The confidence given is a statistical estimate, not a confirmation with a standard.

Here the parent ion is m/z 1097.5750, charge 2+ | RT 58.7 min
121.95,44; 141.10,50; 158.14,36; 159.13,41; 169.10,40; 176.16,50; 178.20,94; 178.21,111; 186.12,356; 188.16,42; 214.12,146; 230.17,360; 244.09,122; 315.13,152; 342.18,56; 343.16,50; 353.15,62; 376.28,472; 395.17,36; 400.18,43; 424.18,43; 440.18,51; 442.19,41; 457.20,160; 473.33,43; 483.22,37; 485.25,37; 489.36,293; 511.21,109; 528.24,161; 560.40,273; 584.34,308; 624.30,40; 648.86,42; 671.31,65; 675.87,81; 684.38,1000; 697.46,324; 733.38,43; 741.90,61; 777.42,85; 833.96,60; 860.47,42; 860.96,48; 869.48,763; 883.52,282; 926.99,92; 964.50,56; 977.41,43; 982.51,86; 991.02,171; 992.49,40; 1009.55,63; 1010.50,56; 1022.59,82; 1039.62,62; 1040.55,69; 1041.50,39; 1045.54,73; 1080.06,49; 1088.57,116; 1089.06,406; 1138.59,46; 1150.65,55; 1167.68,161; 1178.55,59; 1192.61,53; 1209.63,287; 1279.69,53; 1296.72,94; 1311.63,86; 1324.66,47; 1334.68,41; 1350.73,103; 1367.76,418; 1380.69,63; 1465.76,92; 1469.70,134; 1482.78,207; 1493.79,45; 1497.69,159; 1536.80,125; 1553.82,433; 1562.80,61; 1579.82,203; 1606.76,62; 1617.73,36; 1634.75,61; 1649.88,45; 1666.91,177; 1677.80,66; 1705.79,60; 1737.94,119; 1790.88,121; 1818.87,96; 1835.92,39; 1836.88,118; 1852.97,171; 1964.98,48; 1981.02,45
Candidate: NVQDAIADAEQRGEHALK[+229.1629], 99%
Modifications: a TMT 6/10/11-plex tag on K18
Elemental formula: C89[13C]4H153N28[15N]O32
Intensity explained: 79%
Bond coverage: 16 of 17
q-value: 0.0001
From protein: Keratin, type II cytoskeletal 2 epidermal (KRT2, P35908)
Location: 419-436
Neutral mass: 2193.135 Da
Order taken from the database: G13-E14
Fragment assignments: 186.12 -> a2 | 214.12 -> b2 | 230.17 -> tag ion | 244.09 -> QD internal | 315.13 -> QDA internal | 342.18 -> b3 | 343.16 -> VQD internal | 376.28 -> y1 | 395.17 -> GEHA internal | 440.18 -> b4-NH3 | 457.20 -> b4 | 485.25 -> AEQR internal | 489.36 -> y2 | 511.21 -> b5-NH3 | 528.24 -> b5 | 560.40 -> y3 | 624.30 -> b6-NH3 | 648.86 -> y9(2+) | 675.87 -> y10-NH3(2+) | 684.38 -> y10(2+) | 697.46 -> y4 | 733.38 -> y11-NH3(2+) | 741.90 -> y11(2+) | 777.42 -> y12(2+) | 833.96 -> y13(2+) | 860.47 -> y14-H2O(2+) | 860.96 -> y14-NH3(2+) | 869.48 -> y14(2+) | 883.52 -> y6 | 926.99 -> y15(2+) | 982.51 -> y16-NH3(2+) | 991.02 -> y16(2+) | 1022.59 -> y7-NH3 | 1039.62 -> y7 | 1040.55 -> y17(2+) | 1088.57 -> precursor-H2O(2+) | 1089.06 -> precursor-NH3(2+) | 1150.65 -> y8-NH3 | 1167.68 -> y8 | 1279.69 -> y9-NH3 | 1296.72 -> y9 | 1311.63 -> b12 | 1350.73 -> y10-NH3 | 1367.76 -> y10 | 1465.76 -> y11-NH3 | 1469.70 -> a14 | 1482.78 -> y11 | 1497.69 -> b14 | 1536.80 -> y12-NH3 | 1553.82 -> y12 | 1606.76 -> a15 | 1617.73 -> b15-NH3 | 1634.75 -> b15 | 1649.88 -> y13-NH3 | 1666.91 -> y13 | 1677.80 -> a16 | 1705.79 -> b16 | 1737.94 -> y14 | 1790.88 -> a17 | 1818.87 -> b17 | 1852.97 -> y15 | 1981.02 -> y16

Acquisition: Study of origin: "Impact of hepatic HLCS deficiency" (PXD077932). The biological source of the sample is Mus musculus. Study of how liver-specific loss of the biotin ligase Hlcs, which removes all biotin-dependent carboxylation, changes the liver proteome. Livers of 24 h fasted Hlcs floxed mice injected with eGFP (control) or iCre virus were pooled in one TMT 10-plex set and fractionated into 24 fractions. Recorded for this sample: run type: fraction series; material: liver; genotype: Hlcs floxed; time: 24 h fasted; tmt mix: eGFP-injected control and iCre-injected Hlcs liver knockout; fraction: 8. The proteins had been digested by trypsin. Mass spectrometer: Orbitrap Fusion Lumos. Fragmentation method: HCD.